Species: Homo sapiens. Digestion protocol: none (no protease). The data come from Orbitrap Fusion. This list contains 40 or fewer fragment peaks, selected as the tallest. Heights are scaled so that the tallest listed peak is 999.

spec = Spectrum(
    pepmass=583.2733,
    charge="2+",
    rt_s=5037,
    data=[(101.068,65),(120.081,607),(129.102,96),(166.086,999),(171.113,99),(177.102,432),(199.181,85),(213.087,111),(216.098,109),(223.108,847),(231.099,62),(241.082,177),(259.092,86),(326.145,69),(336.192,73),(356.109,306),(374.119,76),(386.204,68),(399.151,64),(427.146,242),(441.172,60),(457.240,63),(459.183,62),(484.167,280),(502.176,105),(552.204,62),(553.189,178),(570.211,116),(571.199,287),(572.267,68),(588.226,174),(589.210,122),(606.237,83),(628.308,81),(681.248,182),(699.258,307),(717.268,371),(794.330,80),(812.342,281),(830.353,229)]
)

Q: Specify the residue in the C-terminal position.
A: It is phenylalanine (F).

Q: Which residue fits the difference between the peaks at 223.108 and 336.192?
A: The interval measures 113.084 and matches leucine or isoleucine (L/I), residue mass 113.084.

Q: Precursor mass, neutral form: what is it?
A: The value is 1164.532 Da, the product of (m/z − 1.00728) and 2.

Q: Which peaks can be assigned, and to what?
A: 166.086: y1 +F, 223.108: y2 +G, 336.192: y3 +I, 259.092: b2 +EE, 374.119: b3 +D, 502.176: b5 +AG, 589.210: b6 +S, 717.268: b7 +Q, 830.353: b8 +L, 241.082: b2-H2O, 356.109: b3-H2O, 427.146: b4-H2O, 484.167: b5-H2O, 571.199: b6-H2O, 699.258: b7-H2O, 812.342: b8-H2O, 231.099: a2, 171.113: internal IG, 216.098: internal SQ, 386.204: internal GSQL, 120.081: F immonium

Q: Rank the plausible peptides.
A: EEDAGSQLIGF, probability 99%